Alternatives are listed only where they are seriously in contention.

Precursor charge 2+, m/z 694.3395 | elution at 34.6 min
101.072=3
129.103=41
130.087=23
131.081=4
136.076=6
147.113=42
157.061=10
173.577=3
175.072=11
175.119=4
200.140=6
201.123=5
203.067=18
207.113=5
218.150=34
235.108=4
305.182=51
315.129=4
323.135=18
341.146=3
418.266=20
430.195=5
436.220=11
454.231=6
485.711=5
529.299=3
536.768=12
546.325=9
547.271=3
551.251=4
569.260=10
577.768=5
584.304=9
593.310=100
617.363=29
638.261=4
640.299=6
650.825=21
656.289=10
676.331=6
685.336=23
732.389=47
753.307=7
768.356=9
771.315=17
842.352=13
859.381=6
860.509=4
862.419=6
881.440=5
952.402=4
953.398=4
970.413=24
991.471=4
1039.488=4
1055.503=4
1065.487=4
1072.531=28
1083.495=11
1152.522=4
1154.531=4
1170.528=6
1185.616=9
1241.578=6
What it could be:
#1 SDLN(-17.03)DKDAQLSAK [60%]
Neutral mass: 1386.664 Da
Fragment ions: immonium Q = 101.072 | y1-H2O = 129.103 | y1-NH3 = 130.087 | y1 = 147.113 | a2 = 175.072 | y2-H2O = 200.140 | y2-NH3 = 201.123 | b2 = 203.067 | y2 = 218.150 | y3 = 305.182 | int DAQ = 315.129 | int N(-17.03)DK = 341.146 | y4 = 418.266 | int DKDA = 430.195 | int LN(-17.03)DK = 454.231 | b9 2+ = 485.711 | y5-NH3 = 529.299 | y10 2+ = 536.768 | y5 = 546.325 | y11-H2O 2+ = 584.304 | y11 2+ = 593.310 | y6 = 617.363 | y12 2+ = 650.825 | b6 = 656.289 | precursor-H2O 2+ = 685.336 | y7 = 732.389 | b7-H2O = 753.307 | b7 = 771.315 | b8 = 842.352 | b9-H2O = 952.402 | b9-H2O isotope = 953.398 | b9 = 970.413 | y10-NH3 = 1055.503 | b10-H2O = 1065.487 | y10 = 1072.531 | b10 = 1083.495 | b11-H2O = 1152.522 | b11 = 1170.528 | y11 = 1185.616

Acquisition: Organism of origin: Segatella baroniae B14. Peptides were produced with trypsin as the protease. The instrument was Q Exactive HF, and the fragmentation method was HCD.